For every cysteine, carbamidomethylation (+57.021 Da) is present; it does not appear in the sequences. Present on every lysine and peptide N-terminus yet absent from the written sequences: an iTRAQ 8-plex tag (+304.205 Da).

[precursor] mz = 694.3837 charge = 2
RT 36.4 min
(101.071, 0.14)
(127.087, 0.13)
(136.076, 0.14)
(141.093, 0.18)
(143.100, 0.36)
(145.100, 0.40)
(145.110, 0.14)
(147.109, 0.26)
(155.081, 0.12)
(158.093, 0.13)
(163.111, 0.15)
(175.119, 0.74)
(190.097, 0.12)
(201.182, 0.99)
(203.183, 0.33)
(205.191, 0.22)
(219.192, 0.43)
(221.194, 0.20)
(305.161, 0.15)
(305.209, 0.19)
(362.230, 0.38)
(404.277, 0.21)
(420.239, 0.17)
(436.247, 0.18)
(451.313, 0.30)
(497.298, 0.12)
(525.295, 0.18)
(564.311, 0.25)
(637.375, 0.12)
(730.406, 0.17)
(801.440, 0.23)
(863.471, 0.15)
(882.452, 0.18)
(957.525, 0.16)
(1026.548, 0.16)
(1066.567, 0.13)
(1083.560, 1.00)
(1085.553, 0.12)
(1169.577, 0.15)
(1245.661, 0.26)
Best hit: GYTQQLAFR
Reliability: 0.99
Elemental formula: C56[13C]7H98N17[15N]O17
Bonds covered: 5 of 8
Measured neutral mass: 1386.753 Da
Ion assignments: {"175.12": "y1", "863.47": "y7", "1026.55": "y8", "362.23": "b1", "525.30": "b2", "882.45": "b5", "1066.57": "b7", "158.09": "y1-NH3", "305.16": "y2-NH3", "497.30": "a2", "101.07": "Q immonium", "136.08": "Y immonium", "305.21": "whole tag"}

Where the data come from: Sampled organism(s): Homo sapiens. The sample: material: uterosacral ligament connective tissue. Digestion enzyme: trypsin. Data acquired on Q Exactive.